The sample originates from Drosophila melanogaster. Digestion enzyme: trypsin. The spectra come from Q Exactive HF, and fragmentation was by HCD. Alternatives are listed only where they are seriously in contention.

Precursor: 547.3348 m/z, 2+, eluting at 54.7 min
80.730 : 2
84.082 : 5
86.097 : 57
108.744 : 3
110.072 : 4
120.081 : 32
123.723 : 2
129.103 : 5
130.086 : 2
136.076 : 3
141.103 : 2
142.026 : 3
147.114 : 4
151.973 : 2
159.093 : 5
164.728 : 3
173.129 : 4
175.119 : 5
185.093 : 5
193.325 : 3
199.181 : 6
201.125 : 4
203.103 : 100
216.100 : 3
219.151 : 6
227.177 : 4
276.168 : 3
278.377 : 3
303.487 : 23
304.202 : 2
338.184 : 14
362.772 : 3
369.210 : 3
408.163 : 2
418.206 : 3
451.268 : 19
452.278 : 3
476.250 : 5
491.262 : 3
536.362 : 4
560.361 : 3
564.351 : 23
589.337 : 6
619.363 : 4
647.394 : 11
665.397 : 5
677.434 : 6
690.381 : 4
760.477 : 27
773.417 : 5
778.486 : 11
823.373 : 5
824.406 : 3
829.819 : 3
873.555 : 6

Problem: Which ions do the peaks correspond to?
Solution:
imm L/I 86.097
imm H 110.072
a2 173.129
y2-H2O 185.093
LL-CO internal 199.181
b2 201.125
y2 203.103
LL internal 227.177
b3 338.184
b4 451.268
a5 536.362
b5 564.351
b6 677.434
b7-H2O 760.477
b7 778.486
b8-H2O 873.555

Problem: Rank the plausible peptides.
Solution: ISHLLITLPS
Reliability: near certain

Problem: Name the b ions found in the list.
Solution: b2, b3, b4, b5, b6 and b7.